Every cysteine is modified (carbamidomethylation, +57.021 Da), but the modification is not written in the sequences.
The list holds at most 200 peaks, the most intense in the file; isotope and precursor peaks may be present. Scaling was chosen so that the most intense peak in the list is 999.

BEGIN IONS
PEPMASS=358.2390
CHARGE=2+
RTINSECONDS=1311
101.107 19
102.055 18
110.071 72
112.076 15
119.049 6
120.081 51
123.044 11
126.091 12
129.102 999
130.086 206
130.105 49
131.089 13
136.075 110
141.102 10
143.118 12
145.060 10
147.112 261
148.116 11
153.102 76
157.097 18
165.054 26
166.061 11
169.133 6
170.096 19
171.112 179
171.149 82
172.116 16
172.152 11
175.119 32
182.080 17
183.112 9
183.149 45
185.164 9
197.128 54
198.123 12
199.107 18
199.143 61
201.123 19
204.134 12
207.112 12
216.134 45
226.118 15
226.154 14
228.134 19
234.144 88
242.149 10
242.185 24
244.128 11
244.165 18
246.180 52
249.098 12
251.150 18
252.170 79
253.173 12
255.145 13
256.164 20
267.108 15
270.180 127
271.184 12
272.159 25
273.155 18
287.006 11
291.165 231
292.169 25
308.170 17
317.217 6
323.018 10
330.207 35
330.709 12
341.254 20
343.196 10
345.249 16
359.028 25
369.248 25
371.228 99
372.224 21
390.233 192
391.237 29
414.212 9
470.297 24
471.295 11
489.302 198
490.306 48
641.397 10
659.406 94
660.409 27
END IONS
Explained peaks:
129.102: y1-H2O
147.112: y1
130.086: y1-NH3
371.228: b4
246.180: y2
130.105: y1-H2O iso1
272.159: b3
470.297: b5
101.107: imm. K
244.165: a3
345.249: y3
131.089: y1-NH3 iso1
148.116: y1 iso1
Putative IDs: {"TGLVVVK": 0.90}
Formula: C33H62N8O9 | Theoretical neutral mass: 714.4640 Da | Error: -0.7 ppm | Matched intensity: 40% | Cleavages seen: 4 of 6 | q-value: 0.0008 | Neutral mass: 714.463 Da | Order taken from the database: T1-L3

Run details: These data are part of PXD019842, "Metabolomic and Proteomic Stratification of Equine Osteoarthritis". Origin (species): Equus caballus. The sample: material: synovial fluid; extract: ProteoMiner depleted. The protease used was trypsin. These spectra were measured on Q Exactive.